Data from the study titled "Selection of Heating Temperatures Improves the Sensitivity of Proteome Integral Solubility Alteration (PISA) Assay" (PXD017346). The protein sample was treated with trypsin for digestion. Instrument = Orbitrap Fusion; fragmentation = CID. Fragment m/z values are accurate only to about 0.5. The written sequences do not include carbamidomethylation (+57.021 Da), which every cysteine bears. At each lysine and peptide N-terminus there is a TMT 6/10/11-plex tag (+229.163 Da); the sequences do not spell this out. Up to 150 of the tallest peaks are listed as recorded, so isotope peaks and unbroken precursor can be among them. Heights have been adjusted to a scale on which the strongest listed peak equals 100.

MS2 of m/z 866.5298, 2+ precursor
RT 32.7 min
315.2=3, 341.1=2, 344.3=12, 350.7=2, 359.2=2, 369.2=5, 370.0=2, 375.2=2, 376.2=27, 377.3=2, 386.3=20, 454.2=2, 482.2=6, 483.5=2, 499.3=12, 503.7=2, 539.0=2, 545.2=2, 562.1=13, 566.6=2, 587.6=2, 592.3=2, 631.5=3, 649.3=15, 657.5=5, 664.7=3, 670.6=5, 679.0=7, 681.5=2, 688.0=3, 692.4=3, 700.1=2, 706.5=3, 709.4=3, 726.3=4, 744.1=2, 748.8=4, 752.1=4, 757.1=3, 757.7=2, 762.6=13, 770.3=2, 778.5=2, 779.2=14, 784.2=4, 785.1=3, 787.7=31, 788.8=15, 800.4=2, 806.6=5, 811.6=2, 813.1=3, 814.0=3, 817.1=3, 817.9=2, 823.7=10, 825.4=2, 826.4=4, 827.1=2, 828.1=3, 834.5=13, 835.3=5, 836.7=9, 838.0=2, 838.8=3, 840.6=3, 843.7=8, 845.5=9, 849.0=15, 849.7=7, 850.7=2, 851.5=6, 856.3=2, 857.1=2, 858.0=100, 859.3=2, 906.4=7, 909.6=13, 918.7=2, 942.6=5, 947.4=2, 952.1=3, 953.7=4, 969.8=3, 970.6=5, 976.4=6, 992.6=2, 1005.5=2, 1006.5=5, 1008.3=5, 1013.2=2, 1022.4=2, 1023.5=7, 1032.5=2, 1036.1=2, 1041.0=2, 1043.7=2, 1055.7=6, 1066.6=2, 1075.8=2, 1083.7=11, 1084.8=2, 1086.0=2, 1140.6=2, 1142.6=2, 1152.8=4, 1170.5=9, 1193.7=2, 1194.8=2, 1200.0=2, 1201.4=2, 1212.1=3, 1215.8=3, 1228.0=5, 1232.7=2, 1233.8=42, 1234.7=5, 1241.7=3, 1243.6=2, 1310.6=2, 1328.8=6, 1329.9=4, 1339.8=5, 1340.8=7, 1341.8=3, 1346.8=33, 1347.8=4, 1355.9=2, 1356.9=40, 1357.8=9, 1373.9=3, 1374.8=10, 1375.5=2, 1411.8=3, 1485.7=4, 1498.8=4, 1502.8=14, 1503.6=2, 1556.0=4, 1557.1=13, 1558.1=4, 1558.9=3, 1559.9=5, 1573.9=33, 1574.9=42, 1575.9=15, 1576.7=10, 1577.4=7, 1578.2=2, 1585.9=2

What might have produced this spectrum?
RLPLNFLSGEK (0.99)

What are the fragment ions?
{"376.2": "y1", "562.1": "y3", "649.3": "y4", "762.6": "y5", "909.6": "y6", "1023.5": "y7", "1233.8": "y9", "1346.8": "y10", "386.3": "b1", "499.3": "b2", "823.7": "b5", "970.6": "b6", "1083.7": "b7", "1356.9": "b10", "631.5": "y4-H2O", "1006.5": "y7-NH3", "1215.8": "y9-H2O", "692.4": "b4-NH3", "806.6": "b5-NH3", "1152.8": "b8-H2O", "1339.8": "b10-NH3", "377.3": "y1 iso1", "1084.8": "b7 iso1", "1234.7": "y9 iso1", "1347.8": "y10 iso1", "1357.8": "b10 iso1"}

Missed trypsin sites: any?
The enzyme failed to cut after R1, giving a count of 1.

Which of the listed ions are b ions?
b1, b2, b5, b6, b7 and b10.